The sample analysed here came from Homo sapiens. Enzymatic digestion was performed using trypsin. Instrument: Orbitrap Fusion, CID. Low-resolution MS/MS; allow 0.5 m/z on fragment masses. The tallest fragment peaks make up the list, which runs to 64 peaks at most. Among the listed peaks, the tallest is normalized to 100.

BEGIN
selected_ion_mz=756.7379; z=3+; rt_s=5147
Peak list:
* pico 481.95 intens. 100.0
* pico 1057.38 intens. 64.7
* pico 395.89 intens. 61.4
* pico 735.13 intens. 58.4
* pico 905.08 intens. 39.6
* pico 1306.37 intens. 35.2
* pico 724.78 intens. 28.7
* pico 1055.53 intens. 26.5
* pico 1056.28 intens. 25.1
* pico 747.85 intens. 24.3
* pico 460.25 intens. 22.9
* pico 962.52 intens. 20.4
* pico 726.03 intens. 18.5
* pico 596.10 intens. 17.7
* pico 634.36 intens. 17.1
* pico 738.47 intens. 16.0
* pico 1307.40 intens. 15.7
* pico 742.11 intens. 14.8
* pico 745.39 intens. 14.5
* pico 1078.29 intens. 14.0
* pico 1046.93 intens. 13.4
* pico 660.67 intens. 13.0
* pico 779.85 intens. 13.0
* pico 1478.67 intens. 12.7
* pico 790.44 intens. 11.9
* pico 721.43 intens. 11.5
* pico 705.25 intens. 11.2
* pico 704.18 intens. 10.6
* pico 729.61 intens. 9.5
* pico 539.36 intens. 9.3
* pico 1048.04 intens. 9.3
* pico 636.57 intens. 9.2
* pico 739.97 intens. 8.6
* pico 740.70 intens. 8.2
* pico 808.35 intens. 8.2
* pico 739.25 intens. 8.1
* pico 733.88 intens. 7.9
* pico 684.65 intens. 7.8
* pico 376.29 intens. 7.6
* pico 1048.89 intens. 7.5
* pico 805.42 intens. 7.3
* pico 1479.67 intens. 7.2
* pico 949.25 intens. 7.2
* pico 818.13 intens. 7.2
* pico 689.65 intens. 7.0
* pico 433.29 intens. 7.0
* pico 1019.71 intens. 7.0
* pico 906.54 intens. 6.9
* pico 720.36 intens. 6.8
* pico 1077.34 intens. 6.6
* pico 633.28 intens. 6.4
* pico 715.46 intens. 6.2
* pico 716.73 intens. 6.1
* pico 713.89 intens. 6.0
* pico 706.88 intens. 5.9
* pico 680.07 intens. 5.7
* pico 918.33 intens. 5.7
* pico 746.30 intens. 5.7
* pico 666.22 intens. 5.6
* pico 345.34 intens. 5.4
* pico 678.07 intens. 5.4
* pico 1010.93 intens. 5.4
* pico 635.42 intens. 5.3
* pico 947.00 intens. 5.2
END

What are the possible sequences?
- [TMT6plex]-DDGSTLMEIDGDK[TMT6plex]GK[TMT6plex], 0.99

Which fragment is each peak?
{"y1": 376.29, "y2": 433.29, "y3": 790.44, "y3++": 395.89, "y5": 962.52, "y5++": 481.95, "y6++": 539.36, "y8++": 660.67, "y13++": 905.08, "b1": 345.34, "b2": 460.25, "b5": 705.25, "b7": 949.25, "b8": 1078.29, "b10": 1306.37, "b12": 1478.67, "b12++": 739.97, "b13++": 918.33, "b14++": 947.00, "y7++ or b9++": 596.10, "b10 iso1": 1307.40, "b12 iso1": 1479.67}

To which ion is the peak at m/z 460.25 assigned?
m/z 460.25 = b2; the first 2 residues (DD), charge 1+.

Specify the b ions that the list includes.
b1, b2, b5, b7, b8, b10, b12, b13 and b14.

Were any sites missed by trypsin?
1, after K13.

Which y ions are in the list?
y1, y2, y3, y5, y6, y8 and y13.